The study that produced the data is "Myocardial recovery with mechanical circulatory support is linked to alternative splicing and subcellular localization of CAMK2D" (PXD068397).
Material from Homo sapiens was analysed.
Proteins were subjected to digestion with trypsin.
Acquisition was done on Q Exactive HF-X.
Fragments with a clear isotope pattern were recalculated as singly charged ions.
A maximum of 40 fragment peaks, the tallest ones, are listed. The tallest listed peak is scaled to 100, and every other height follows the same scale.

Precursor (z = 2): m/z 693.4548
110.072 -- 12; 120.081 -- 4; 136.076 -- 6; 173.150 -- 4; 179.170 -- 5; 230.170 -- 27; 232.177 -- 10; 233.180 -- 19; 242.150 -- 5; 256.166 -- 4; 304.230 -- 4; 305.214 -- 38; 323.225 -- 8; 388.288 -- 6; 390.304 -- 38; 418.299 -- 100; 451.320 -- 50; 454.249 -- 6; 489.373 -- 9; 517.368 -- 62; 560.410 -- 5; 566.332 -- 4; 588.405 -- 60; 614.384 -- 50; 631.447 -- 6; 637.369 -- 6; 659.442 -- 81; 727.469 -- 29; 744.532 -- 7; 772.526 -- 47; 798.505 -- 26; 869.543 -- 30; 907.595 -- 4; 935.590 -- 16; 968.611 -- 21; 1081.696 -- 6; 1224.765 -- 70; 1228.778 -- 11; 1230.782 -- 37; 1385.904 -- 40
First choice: [TMTpro]-LVAALYK[TMTpro]
Chance of being right: 99%
Mods: a TMTpro tag on the N-terminus and a TMTpro tag on K7 | Molecular formula: C54[13C]14H114N10[15N]4O15 | Calculated mass: 1384.8939 Da | Cleavages seen: 6 of 6 | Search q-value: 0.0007 | Source protein: Lipoprotein lipase (LPL, P06858) | Organism: Homo sapiens | Order not fixed by the main ion series: none
Peaks accounted for: {"Imm-Y": 136.076, "int VAA": 242.150, "int AAL": 256.166, "tag ion": 305.214, "a1": 390.304, "b1": 418.299, "y1": 451.320, "a2": 489.373, "b2": 517.368, "a3": 560.410, "b3": 588.405, "y2": 614.384, "a4": 631.447, "b4": 659.442, "y3": 727.469, "a5": 744.532, "b5": 772.526, "y4": 798.505, "y5": 869.543, "a6": 907.595, "b6": 935.590, "y6": 968.611, "prec": 1385.904}